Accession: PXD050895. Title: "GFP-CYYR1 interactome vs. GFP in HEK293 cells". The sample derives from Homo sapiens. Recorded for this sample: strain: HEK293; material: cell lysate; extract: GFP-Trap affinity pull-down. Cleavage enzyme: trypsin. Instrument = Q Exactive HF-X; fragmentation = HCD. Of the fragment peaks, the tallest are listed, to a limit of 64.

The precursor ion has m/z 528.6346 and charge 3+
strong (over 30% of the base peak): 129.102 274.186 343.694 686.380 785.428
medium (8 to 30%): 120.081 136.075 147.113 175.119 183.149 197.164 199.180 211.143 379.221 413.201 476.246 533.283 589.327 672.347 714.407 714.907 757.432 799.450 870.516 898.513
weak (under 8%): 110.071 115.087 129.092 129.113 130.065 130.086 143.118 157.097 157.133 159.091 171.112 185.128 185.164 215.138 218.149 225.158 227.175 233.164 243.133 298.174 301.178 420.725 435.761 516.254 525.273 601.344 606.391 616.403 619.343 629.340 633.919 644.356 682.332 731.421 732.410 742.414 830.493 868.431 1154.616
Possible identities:
#1 GVPRDFILPISDVR [0.99]
Mass error: -0.7 ppm; Explained intensity: 75%; Bond coverage: 9 of 13; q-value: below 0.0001; Source protein: Monofunctional C1-tetrahydrofolate synthase, mitochondrial (MTHFD1L, Q6UB35); Location: 922-935; Organism: Homo sapiens; Measured neutral mass: 1582.882 Da
Annotation: 175.119 is y1, 274.186 is y2, 476.246 is y4, 589.327 is y5, 686.380 is y6, 343.694 is y6²⁺, 714.407 is y12²⁺, 157.097 is b2, 525.273 is b5, 672.347 is b6, 785.428 is b7, 898.513 is b8, 129.102 is a2, 757.432 is a7, 870.516 is a8, 183.149 is int(LP-CO), 199.180 is int(IL-CO), 211.143 is int(LP), 227.175 is int(IL), 298.174 is int(PIS), 413.201 is int(PISD), 516.254 is int(PRDF), 629.340 is int(PRDFI), 120.081 is immonium F, 129.113 is immonium R, 714.907 is y12²⁺ M+1